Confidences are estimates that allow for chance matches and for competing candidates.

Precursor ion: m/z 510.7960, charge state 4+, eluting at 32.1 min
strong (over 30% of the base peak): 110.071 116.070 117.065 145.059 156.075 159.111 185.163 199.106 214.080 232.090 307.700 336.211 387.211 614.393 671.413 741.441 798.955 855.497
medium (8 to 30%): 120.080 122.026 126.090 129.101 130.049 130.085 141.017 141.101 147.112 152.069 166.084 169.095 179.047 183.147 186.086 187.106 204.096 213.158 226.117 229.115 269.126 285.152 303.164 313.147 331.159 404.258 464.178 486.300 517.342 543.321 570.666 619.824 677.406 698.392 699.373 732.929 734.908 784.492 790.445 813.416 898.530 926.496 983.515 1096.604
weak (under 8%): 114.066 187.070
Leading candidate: SGSVIDQSRVLNLGPITRK
Certainty: 0.99
Mods: none | Molecular formula: C87H154N28O28 | Monoisotopic mass: 2039.1487 Da | Precursor error: +3.0 ppm | Intensity explained: 61% | Protein: Uromodulin (UMOD, P07911) | Location: 589-607 | Neutral mass: 2039.155 Da
Fragment matches: y1 +K = 147.112, y3 +TR = 404.258, y4 +I = 517.342, y5 +P = 614.393, y5^2 = 307.700, y6 +G = 671.413, y6^2 = 336.211, y7 +L = 784.492, y8 +N = 898.530, y12^2 = 677.406, y13^2 +Q = 741.441, y14^2 +D = 798.955, y15^2 +I = 855.497, y15^3 = 570.666, b2 +SG = 145.059, b3 +S = 232.090, b4 +V = 331.159, y1-H2O = 129.101, y1-NH3 = 130.085, y13-NH3^2 = 732.929, y14-NH3^2 = 790.445, b3-H2O = 214.080, b4-H2O = 313.147, b12-H2O^2 = 619.824, a2 = 117.065, a3 = 204.096, a4 = 303.164, internal-SV-CO = 159.111, internal-SV-H2O = 169.095, internal-VI-CO = 185.163, internal-SV = 187.106, internal-VI = 213.158, internal-ID = 229.115, internal-NLG = 285.152

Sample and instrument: The origin of the sample is Homo sapiens. The sample: material: urine; clinical group: healthy; extract: endogenous peptide fraction (ultrafiltrate); fraction: fraction 7-9; method: LC-MS/MS, Q Exactive. Which fragmentation method? HCD.